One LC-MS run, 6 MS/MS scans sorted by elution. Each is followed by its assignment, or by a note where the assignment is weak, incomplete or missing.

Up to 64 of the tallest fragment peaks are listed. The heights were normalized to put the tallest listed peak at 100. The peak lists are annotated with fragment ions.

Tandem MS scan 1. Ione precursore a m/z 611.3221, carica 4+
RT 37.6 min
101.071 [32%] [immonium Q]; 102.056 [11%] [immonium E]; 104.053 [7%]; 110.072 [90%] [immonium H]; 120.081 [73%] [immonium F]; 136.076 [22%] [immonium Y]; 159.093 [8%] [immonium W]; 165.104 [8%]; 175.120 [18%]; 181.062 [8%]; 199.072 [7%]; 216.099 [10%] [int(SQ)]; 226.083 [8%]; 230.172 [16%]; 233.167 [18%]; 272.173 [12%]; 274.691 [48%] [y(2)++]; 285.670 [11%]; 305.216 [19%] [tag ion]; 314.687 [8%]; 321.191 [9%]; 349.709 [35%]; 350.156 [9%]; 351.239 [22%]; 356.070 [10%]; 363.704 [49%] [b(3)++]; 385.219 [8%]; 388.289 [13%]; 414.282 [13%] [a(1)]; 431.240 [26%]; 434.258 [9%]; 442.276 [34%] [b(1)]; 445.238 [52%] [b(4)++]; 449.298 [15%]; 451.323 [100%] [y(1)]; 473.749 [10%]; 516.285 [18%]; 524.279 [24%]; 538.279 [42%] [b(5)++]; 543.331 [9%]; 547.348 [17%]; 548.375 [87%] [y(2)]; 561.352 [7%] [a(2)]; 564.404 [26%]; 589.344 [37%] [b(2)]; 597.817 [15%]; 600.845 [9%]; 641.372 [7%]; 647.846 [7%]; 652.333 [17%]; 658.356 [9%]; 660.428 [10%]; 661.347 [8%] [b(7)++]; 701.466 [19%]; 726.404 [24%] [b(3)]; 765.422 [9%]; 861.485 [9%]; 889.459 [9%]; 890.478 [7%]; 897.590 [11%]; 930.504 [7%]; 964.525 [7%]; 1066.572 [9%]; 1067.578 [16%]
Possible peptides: {"[+304.2071]-HFHYWFVESQNDPK[+304.2071]": "99%"}
PTMs: a TMTpro tag on the N-terminus and a TMTpro tag on K14
Residues whose order the peaks leave open: F6-V7, E8-D12

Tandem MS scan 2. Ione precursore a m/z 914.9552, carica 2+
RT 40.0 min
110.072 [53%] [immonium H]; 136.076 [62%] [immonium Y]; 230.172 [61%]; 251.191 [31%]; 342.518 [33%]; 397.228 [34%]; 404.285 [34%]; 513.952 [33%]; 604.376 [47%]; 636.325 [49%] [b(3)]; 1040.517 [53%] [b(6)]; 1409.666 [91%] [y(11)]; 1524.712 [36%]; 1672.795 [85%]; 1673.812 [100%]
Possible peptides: {"[+304.2071]-DSELYQVFHAC[+57.0215]R": "90%"}
PTMs: a TMTpro tag on the N-terminus and carbamidomethylation on C11
Residues whose order the peaks leave open: S2-E3, L4-Q6, V7-R12

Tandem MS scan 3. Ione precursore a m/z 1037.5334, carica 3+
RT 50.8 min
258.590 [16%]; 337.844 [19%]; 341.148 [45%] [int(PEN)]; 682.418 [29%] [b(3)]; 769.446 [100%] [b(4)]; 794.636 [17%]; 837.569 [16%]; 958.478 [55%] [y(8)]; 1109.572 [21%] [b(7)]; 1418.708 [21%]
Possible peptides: {"[+304.2071]-YTLSPENLQSLAAQNSMPENMALQR": "60%"}

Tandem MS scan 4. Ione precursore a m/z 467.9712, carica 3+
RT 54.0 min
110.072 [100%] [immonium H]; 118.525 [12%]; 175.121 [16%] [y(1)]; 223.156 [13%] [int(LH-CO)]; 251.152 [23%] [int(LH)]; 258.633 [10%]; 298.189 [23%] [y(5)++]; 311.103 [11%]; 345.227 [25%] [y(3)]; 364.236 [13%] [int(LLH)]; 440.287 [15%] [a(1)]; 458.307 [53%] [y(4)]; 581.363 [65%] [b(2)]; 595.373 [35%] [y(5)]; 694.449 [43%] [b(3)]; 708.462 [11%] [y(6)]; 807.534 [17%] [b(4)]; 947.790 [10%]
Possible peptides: {"[+304.2071]-YLLLHLLGR": "99%"}
PTMs: a TMTpro tag on the N-terminus
Residues whose order the peaks leave open: Y1-L2, L7-G8

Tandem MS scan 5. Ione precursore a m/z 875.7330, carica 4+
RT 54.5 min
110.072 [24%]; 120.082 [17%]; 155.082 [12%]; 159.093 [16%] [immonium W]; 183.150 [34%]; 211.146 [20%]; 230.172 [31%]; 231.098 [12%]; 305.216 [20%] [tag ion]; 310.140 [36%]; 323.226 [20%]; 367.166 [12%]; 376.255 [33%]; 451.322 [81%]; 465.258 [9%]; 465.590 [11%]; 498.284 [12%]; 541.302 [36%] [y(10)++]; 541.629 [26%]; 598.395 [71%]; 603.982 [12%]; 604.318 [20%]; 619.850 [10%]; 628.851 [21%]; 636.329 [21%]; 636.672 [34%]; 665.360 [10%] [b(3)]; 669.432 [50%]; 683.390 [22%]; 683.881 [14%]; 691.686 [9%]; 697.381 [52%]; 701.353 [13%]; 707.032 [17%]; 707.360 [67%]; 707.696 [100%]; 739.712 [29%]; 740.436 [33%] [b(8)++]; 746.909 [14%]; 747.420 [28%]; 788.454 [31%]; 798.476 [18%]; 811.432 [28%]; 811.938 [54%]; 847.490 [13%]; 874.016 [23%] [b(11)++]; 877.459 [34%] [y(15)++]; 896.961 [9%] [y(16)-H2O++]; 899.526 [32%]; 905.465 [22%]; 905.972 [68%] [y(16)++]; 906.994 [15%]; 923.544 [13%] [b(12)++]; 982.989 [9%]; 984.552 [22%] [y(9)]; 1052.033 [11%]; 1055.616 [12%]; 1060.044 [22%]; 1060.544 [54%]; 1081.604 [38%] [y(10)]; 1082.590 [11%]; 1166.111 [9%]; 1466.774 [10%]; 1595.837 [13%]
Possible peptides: {"[+304.2071]-QMTPVK[+304.2071]GEPLGVIC[+57.0215]NWPPALESALQR": "90%"}
PTMs: a TMTpro tag on the N-terminus, a TMTpro tag on K6 and carbamidomethylation on C14
Residues whose order the peaks leave open: Q1-T3, P4-E8, P9-L10, I13-W16, P18-R26

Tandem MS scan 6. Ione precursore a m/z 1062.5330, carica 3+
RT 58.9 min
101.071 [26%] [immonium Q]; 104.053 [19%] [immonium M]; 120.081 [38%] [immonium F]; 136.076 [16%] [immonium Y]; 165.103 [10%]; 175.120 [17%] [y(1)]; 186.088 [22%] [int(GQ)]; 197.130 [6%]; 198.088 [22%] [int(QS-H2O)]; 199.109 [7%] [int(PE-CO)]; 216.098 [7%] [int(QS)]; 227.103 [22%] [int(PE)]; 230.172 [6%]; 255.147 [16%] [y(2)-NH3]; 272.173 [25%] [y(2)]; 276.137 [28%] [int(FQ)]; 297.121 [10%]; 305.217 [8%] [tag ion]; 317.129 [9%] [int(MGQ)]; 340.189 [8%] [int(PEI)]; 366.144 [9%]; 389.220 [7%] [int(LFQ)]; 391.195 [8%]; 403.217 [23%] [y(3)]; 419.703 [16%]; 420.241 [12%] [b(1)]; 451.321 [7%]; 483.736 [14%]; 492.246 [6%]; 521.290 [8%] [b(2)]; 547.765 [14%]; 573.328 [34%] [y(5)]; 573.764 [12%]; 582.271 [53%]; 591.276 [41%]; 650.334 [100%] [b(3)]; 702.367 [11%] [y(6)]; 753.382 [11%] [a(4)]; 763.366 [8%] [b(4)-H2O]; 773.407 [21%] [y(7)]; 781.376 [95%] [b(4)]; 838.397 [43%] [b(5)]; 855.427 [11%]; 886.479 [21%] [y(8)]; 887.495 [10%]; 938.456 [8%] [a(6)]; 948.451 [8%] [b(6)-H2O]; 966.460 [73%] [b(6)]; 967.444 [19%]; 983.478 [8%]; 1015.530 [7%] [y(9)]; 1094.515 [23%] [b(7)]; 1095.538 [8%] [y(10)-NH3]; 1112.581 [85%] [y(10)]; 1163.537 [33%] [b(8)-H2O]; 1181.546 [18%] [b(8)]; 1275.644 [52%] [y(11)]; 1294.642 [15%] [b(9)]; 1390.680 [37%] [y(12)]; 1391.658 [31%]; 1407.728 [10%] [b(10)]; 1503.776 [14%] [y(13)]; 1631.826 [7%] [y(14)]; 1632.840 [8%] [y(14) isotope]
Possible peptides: {"[+304.2071]-DTEMGQQSLLFQIDYPEIAEGIMPR": "99%"}
PTMs: a TMTpro tag on the N-terminus
Residues whose order the peaks leave open: G21-I22

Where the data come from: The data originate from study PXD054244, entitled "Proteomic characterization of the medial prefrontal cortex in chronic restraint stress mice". Source organism: Mus musculus. Chronic restraint stress was used to model depression in mice, and proteins of the medial prefrontal cortex were compared between stressed and control mice by TMT-labelled quantitative proteomics. Differential proteins were analysed for functional enrichment, pointing to synaptic function, autophagy and Wnt2b/beta-catenin signalling. Sample conditions: material: medial prefrontal cortex. Digestion protease: trypsin. Analysis was carried out on Orbitrap Fusion Lumos.